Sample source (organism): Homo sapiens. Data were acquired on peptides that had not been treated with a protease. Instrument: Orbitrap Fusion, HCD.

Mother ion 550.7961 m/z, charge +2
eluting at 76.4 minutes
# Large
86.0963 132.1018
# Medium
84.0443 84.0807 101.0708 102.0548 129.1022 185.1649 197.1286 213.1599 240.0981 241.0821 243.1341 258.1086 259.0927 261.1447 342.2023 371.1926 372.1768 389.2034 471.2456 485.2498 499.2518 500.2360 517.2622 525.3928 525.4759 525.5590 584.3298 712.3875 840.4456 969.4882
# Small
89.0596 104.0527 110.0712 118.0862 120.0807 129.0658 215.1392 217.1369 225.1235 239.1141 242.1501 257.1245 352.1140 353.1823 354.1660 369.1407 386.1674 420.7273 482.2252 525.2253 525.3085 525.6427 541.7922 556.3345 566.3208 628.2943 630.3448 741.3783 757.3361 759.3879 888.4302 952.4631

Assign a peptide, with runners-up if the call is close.
VLEEIQQEL (confident)

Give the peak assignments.
84.0443,imm E-H2O
86.0963,imm L/I
101.0708,imm Q
102.0548,imm E
132.1018,y1
185.1649,a2
213.1599,b2
240.0981,internal-QE-H2O
241.0821,internal-EE-H2O
242.1501,internal-IQ
243.1341,y2-H2O
257.1245,internal-QQ
258.1086,internal-QE
259.0927,internal-EE
261.1447,y2
342.2023,b3
371.1926,y3-H2O
372.1768,y3-NH3
386.1674,internal-QQE
389.2034,y3
471.2456,b4
499.2518,y4-H2O
500.2360,y4-NH3
517.2622,y4
541.7922,p-H2O^2
556.3345,a5
566.3208,b5-H2O
584.3298,b5
630.3448,y5
712.3875,b6
741.3783,y6-H2O
759.3879,y6
840.4456,b7
888.4302,y7
952.4631,b8-NH3
969.4882,b8

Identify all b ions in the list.
b2, b3, b4, b5, b6, b7 and b8.